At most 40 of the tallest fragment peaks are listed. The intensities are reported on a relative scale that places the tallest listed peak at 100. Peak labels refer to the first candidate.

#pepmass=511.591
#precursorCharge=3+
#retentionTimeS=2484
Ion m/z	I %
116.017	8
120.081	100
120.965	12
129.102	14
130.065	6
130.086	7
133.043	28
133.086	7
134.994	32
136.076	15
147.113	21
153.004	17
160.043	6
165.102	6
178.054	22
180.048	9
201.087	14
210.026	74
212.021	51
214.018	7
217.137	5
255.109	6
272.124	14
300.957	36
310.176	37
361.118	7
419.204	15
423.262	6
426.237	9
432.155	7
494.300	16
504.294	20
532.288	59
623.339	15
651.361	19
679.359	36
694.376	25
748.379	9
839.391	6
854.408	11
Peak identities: 147.11 is y1 +K, 310.18 is y2 +Y, 423.26 is y3 +I, 494.30 is y4 +A, 623.34 is y5 +E, 694.38 is y6 +A, 854.41 is y7 +C(cam), 419.20 is b3 +DRF, 532.29 is b4 +L, 679.36 is b5 +F, 839.39 is b6 +C(cam), 129.10 is y1-H2O, 130.09 is y1-NH3, 255.11 is b2-NH3, 504.29 is a4, 651.36 is a5, 201.09 is AE internal, 272.12 is AEA internal, 361.12 is C(cam)AE internal, 432.16 is C(cam)AEA internal, 120.08 is Imm-F, 133.04 is Imm-C(cam), 136.08 is Imm-Y
Interpretation: DRFLFC(cam)AEAIYK
How sure: secure
Mods: carbamidomethylation on C6
Molecular formula: C71H105N17O19S
Monoisotopic mass: 1531.7493 Da
Bond coverage: 9 of 11
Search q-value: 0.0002
Protein match: Ribulose bisphosphate carboxylase large chain (rbcL, O03042)

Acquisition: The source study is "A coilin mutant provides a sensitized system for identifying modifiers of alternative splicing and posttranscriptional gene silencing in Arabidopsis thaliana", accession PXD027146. Sample origin: Arabidopsis thaliana. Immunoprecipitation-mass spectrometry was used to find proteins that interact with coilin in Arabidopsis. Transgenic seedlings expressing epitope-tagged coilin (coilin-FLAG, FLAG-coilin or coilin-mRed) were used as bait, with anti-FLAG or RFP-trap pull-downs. Sample conditions: strain: Col-0; material: seedlings; time: 2 weeks old. Protein cleavage by trypsin. Recorded with HCD fragmentation (instrument: Q Exactive).